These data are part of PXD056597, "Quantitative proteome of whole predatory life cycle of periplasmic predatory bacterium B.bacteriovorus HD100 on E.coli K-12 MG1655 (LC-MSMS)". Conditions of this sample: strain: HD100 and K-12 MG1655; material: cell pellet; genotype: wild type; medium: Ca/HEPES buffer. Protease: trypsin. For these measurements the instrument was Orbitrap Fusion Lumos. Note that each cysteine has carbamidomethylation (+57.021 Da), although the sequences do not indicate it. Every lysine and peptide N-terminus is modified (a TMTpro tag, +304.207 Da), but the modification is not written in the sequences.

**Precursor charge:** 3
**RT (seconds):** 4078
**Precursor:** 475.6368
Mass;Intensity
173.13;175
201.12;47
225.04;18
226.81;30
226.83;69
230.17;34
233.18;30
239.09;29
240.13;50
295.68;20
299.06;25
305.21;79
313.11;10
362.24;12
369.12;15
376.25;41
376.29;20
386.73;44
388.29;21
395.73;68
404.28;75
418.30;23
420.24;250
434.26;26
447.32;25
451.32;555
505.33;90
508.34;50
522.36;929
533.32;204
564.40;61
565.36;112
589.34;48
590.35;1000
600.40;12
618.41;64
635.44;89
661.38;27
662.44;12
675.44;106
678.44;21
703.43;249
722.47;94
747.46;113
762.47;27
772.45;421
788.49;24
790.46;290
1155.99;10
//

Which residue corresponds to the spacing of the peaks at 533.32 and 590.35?
With a residue mass of 57.02, glycine (G) matches the gap of 57.03.

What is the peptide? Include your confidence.
DIGISIAK
Est. probability: 98%
Not ruled out: nothing close

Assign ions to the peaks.
- 590.35: b3
- 522.36: y2
- 451.32: y1
- 772.45: b5-H2O
- 790.46: b5
- 420.24: b1
- 703.43: b4
- 533.32: b2
- 173.13: internal IS-CO
- 675.44: a4
- 722.47: y4
- 505.33: a2
- 635.44: y3
- 305.21: intact tag
- 618.41: y3-NH3
- 201.12: internal IS
- 762.47: a5

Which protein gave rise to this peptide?
Glutathione hydrolase proenzyme (ggt, Q6MHR2), residues 570 to 577.

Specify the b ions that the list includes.
b1, b2, b3, b4 and b5.

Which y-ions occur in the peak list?
y1, y2, y3 and y4.

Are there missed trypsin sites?
Missed cleavages: none.